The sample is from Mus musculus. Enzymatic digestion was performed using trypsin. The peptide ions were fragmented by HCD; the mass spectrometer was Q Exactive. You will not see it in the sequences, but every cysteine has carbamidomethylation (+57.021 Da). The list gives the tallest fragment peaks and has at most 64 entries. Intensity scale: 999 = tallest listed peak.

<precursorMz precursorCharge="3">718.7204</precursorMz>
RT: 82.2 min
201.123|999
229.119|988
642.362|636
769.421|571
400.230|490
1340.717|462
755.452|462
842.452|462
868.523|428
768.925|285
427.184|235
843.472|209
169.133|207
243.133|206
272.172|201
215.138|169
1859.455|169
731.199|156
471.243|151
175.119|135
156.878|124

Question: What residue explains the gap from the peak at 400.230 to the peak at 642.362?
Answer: Measured gap 242.132 versus residue mass 242.138: a match to lysine (K) with a diglycine remnant of ubiquitin.

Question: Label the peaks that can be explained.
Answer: {"y1 +R": 175.119, "y2 +P": 272.172, "y3 +Q": 400.230, "y4 +K[+114.0429]": 642.362, "y5 +L": 755.452, "y10": 1340.717, "y12++ +PV": 768.925, "y13++ +F": 842.452, "b2 +DL": 229.119, "b4 +IE": 471.243, "a2": 201.123, "int(IE-CO)": 215.138, "int(IE)": 243.133, "int(PVDD)": 427.184}

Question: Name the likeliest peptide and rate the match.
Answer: DLIEFPVDDLELLK[+114.0429]QPR
Confidence: 99%
Alternative assignments: none found

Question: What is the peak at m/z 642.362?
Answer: At m/z 642.362: y4, corresponding to the last 4 residues (KQPR), charge 1+.

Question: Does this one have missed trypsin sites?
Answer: Missed sites: 0.

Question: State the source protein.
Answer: Dedicator of cytokinesis protein 6 (Dock6, Q8VDR9), residues 74 to 90.